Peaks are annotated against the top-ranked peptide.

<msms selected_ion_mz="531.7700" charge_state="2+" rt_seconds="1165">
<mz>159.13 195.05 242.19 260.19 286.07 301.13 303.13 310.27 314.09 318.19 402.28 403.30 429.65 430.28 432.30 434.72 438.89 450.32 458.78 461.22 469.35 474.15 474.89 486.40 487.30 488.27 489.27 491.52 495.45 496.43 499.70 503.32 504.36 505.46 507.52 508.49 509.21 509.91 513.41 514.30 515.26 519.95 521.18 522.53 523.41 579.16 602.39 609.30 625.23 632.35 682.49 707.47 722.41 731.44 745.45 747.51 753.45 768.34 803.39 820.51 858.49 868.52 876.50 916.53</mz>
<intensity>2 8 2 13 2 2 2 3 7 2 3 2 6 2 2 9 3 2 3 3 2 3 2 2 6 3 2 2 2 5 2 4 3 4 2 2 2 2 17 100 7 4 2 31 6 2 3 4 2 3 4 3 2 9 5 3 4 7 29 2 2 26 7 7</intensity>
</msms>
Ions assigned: b2 (195.05); y2-H2O (242.19); y2 (260.19); b3-H2O (314.09); y7++ (434.72); b4 (461.22); y8++ (503.32); p-H2O++ (522.53); y5 (602.39); y6 (731.44); b7 (803.39); y7 (868.52); b8 (916.53)
Sequence: GHHEINDIK (0.99)
PTMs: none | Chemical formula: C45H71N15O15 | Monoisotopic mass: 1061.5254 Da | Intensity explained: 36% | Bonds covered: 6 of 8 | Taxon: Staphylococcus aureus | Observed mass: 1061.525 Da

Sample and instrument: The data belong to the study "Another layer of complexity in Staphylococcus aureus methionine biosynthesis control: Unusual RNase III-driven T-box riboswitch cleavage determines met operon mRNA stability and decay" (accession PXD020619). The biological source of the sample is Staphylococcus aureus subsp. aureus str. Newman. Enzyme: trypsin. Ion dissociation was performed by CID. Fragments were measured at unit resolution, so match them within 0.5 m/z.